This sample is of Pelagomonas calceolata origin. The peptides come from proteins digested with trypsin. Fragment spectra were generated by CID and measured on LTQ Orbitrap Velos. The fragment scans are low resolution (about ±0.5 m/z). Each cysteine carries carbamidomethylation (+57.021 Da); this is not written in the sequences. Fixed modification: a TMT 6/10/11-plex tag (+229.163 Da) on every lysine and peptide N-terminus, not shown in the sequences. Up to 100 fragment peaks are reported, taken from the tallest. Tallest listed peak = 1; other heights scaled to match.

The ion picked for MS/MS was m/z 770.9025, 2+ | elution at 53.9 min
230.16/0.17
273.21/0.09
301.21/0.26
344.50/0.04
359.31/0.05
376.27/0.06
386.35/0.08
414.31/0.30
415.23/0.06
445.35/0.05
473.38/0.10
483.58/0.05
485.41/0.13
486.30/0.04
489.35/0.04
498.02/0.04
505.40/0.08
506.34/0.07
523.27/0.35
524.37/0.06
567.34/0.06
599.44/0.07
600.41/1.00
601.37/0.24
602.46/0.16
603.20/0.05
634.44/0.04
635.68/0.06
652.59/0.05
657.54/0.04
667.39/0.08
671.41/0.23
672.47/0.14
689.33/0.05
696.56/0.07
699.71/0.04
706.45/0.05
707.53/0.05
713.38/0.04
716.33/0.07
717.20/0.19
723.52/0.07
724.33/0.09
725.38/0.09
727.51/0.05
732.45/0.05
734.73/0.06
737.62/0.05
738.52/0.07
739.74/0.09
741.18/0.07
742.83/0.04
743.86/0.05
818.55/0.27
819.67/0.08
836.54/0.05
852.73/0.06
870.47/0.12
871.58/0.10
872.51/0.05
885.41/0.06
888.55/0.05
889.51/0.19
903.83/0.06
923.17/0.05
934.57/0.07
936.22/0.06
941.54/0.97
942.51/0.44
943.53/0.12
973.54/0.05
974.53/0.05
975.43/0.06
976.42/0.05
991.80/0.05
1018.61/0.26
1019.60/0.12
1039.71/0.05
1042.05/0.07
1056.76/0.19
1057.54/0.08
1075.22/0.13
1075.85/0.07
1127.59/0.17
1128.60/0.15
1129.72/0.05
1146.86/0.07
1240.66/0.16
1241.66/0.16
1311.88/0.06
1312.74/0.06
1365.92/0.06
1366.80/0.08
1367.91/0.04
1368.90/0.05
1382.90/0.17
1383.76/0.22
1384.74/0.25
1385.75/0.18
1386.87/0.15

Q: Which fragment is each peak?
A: {"523.27": "y4", "723.52": "y6 +AE", "870.47": "y7 +F", "941.54": "y8 +A", "1127.59": "y10 +AD", "1240.66": "y11 +L", "301.21": "b1 +A", "414.31": "b2 +L", "485.41": "b3 +A", "600.41": "b4 +D", "671.41": "b5 +A", "818.55": "b6 +F", "889.51": "b7 +A", "1018.61": "b8 +E", "1366.80": "b11 +QGY", "505.40": "y4-H2O", "634.44": "y5-H2O", "706.45": "y6-NH3", "273.21": "a1", "386.35": "a2", "415.23": "b2 M+1", "486.30": "b3 M+1", "524.37": "y4 M+1", "601.37": "b4 M+1", "819.67": "b6 M+1", "942.51": "y8 M+1", "1019.60": "b8 M+1", "1367.91": "b11 M+1"}

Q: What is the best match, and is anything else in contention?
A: ALADAFAEQGYR
Confidence: confident, 99%